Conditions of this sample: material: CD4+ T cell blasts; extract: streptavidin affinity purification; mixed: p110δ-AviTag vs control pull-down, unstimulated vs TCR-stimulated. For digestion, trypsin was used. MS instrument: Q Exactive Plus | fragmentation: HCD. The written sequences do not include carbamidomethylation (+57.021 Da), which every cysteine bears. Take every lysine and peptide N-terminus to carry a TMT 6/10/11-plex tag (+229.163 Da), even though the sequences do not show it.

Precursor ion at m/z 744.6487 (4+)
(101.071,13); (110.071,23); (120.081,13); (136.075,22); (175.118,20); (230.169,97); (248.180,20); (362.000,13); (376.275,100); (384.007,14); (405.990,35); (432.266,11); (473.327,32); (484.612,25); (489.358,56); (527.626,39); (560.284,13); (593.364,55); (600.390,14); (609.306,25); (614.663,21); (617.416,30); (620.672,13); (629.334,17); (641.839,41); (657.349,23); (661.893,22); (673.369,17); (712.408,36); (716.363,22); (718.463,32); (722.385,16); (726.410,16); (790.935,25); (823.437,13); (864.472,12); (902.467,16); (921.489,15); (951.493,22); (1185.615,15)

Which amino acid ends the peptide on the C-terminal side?
Lysine, symbol K.

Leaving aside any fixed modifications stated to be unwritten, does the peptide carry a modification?
No reportable modification.

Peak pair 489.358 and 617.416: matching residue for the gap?
The gap amounts to 128.058; the matching residue is glutamine (Q) at residue mass 128.059.

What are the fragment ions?
imm Q 101.071
imm H 110.071
imm F 120.081
whole tag 230.169
y1 376.275
b9+++ 484.612
y2 489.358
b10+++ 527.626
b7++ 593.364
y3-NH3 600.390
b12+++ 614.663
y3 617.416
b13+++ 657.349
b8++ 661.893
y4 718.463
b9++ 726.410
b10++ 790.935
b11++ 864.472
b12++ 921.489

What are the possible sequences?
IALEKGDHEEFNQCQTQLK
Conf.: very strong, 99%
Other contenders: none in contention

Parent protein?
Leukocyte receptor cluster member 8 homolog (Leng8, Q8CBY3), residues 631 to 649.